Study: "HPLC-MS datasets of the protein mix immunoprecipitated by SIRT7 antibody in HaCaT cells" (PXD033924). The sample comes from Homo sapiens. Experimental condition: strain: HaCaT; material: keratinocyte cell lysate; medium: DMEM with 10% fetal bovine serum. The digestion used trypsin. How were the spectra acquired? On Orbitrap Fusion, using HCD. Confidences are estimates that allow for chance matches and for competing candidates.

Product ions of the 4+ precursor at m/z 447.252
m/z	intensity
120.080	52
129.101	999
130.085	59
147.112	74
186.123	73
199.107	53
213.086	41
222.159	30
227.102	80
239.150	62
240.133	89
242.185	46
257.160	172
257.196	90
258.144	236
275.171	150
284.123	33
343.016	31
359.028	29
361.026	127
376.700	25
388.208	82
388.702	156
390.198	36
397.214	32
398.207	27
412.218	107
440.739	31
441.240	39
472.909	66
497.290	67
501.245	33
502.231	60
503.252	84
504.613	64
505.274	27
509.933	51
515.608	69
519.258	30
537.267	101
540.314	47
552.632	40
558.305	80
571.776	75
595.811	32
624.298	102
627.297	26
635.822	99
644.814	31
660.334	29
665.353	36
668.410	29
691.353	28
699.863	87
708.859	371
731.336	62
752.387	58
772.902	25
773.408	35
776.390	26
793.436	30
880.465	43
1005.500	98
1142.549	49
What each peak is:
- 147.112: y1
- 275.171: y2
- 390.198: y3
- 537.267: y4
- 397.214: y6²⁺
- 1005.500: y8
- 503.252: y8²⁺
- 595.811: y10²⁺
- 660.334: y11²⁺
- 708.859: y12²⁺
- 472.909: y12³⁺
- 772.902: y13²⁺
- 515.608: y13³⁺
- 558.305: y14³⁺
- 242.185: b2
- 497.290: b9²⁺
- 504.613: b13³⁺
- 129.101: y1-H2O
- 130.085: y1-NH3
- 257.160: y2-H2O
- 258.144: y2-NH3
- 519.258: y4-H2O
- 776.390: y6-NH3
- 388.208: y6-H2O²⁺
- 388.702: y6-NH3²⁺
- 186.123: internal-GK
- 199.107: internal-PE-CO
- 213.086: internal-PD
- 227.102: internal-PE
- 257.196: internal-KK
- 284.123: internal-PEG
- 398.207: internal-GKPD
- 412.218: internal-KPEG
- 624.298: internal-PEGKPD
- 731.336: internal-PDQKFD
- 120.080: imm(F)
- 773.408: y13²⁺ iso1
Proposed peptide: IKKPEGKPDQKFDQK (prob. 99%)
Modifications: none
Cleavages seen: 11 of 14
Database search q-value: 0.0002
Protein: Matrin-3 (MATR3, P43243)
Location: 477-491
Observed mass: 1784.979 Da
Residues whose order the peaks leave open: G6-K7, P8-D9, Q10-K11